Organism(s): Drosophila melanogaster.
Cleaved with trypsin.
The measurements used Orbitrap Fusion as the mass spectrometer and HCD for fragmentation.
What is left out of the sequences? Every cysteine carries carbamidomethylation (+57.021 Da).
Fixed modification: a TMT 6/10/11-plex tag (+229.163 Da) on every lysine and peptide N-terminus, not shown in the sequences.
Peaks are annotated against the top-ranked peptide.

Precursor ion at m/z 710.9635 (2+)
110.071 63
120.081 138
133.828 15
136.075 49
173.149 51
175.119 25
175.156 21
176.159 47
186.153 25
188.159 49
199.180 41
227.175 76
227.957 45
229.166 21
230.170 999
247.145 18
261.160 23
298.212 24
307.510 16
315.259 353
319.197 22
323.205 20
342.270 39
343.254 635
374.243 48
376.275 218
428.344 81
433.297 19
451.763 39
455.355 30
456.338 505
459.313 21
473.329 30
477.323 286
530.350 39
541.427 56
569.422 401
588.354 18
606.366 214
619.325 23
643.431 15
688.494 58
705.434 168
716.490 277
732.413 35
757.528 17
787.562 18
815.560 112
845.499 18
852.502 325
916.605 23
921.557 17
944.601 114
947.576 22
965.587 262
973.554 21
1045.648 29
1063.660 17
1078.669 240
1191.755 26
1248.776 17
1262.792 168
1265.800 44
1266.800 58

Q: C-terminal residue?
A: Lysine (K)

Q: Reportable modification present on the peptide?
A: None.

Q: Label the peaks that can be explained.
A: [(376.28, "y1"), (477.32, "y2"), (606.37, "y3"), (705.43, "y4"), (852.50, "y5"), (965.59, "y6"), (1078.67, "y7"), (343.25, "b1"), (456.34, "b2"), (569.42, "b3"), (716.49, "b4"), (815.56, "b5"), (944.60, "b6"), (1045.65, "b7"), (459.31, "y2-H2O"), (588.35, "y3-H2O"), (947.58, "y6-H2O"), (315.26, "a1"), (428.34, "a2"), (541.43, "a3"), (688.49, "a4"), (787.56, "a5"), (916.61, "a6"), (199.18, "int(II-CO)"), (227.18, "int(II)"), (247.15, "int(FV)"), (261.16, "int(IF)"), (374.24, "int(IIF)"), (120.08, "imm F"), (230.17, "tag ion")]

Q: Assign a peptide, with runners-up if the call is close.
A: IIIFVETK
Confidence in the match: 99%

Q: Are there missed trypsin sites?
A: Count: 0.

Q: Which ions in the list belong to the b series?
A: b1, b2, b3, b4, b5, b6 and b7.